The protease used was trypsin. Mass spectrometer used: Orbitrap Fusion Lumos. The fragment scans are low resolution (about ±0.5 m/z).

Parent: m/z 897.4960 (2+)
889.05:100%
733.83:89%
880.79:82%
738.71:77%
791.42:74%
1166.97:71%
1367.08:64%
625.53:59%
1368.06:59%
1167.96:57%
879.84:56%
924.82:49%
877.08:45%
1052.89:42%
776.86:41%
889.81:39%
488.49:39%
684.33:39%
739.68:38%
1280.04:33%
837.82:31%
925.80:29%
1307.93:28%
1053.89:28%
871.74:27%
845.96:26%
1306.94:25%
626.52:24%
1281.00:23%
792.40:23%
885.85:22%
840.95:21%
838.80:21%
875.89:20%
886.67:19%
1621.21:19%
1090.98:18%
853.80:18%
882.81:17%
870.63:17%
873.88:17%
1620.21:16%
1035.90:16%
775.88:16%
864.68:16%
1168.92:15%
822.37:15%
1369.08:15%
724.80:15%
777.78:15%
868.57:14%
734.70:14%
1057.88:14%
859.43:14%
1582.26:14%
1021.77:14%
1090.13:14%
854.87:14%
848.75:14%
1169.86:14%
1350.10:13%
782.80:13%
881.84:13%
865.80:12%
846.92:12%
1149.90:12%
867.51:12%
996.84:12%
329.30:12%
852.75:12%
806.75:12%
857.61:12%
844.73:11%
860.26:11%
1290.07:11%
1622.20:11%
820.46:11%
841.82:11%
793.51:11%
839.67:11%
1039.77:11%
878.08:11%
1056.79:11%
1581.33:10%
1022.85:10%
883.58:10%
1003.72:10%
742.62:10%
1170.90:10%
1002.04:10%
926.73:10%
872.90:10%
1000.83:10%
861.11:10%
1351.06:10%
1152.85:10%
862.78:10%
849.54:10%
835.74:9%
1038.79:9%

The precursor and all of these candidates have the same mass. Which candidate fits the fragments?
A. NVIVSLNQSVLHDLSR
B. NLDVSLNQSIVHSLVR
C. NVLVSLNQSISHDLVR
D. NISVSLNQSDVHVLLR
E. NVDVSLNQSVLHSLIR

It's E: NVDVSLNQSVLHSLIR. The counts of b and y ions that match are 12 for A, 4 for B, 11 for C, 2 for D and 21 for E.

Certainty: 99%
Assignments: 488.49: y4, 625.53: y5, 738.71: y6, 837.82: y7, 924.82: y8, 1052.89: y9, 1166.97: y10, 1280.04: y11, 1367.08: y12, 684.33: y12++, 733.83: y13++, 791.42: y14++, 840.95: y15++, 329.30: b3, 742.62: b7, 870.63: b8, 1056.79: b10, 1306.94: b12, 1620.21: b15, 1149.90: y10-NH3, 852.75: b8-H2O, 1038.79: b10-H2O, 1039.77: b10-NH3, 1152.85: b11-NH3, 626.52: y5 iso1, 739.68: y6 iso1, 838.80: y7 iso1, 925.80: y8 iso1, 1053.89: y9 iso1, 1167.96: y10 iso1, 1281.00: y11 iso1, 1368.06: y12 iso1, 1621.21: b15 iso1